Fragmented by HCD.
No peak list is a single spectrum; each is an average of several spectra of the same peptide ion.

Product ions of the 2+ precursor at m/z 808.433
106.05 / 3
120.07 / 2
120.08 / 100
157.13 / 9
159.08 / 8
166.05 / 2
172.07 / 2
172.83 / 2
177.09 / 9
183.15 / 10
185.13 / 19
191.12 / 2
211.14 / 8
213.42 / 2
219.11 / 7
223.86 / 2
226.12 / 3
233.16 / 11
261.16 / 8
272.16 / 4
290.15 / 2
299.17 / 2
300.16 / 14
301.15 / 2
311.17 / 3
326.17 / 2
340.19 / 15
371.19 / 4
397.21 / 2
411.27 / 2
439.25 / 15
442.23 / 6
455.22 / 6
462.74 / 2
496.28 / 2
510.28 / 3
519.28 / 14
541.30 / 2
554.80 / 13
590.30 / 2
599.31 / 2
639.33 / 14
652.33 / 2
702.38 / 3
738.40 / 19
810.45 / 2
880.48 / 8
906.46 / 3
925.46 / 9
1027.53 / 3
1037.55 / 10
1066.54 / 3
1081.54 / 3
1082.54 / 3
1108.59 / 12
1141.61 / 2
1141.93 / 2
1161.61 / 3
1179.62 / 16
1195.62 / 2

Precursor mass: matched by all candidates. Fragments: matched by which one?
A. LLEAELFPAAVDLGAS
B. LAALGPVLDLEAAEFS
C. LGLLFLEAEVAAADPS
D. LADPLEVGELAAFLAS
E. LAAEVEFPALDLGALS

Best fit: D

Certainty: 99%
Ion assignments:
m/z 106.05: y1
m/z 120.08: imm. F
m/z 157.13: a2
m/z 159.08: y2-H2O
m/z 177.09: y2
m/z 183.15: internal PL-CO
m/z 185.13: b2
m/z 191.12: internal AF-CO
m/z 211.14: internal PL
m/z 219.11: internal AF
m/z 233.16: internal FL-CO
m/z 261.16: internal FL
m/z 272.16: a3
m/z 290.15: internal AAF
m/z 300.16: b3
m/z 301.15: b3 isotope
m/z 326.17: internal DPL
m/z 340.19: internal PLE
m/z 371.19: internal GELA
m/z 397.21: b4
m/z 439.25: internal PLEV
m/z 455.22: internal DPLE
m/z 496.28: internal PLEVG
m/z 639.33: b6
m/z 738.40: b7
m/z 906.46: b9-H2O
m/z 1037.55: b10
m/z 1108.59: b11
m/z 1161.61: b12-H2O
m/z 1179.62: b12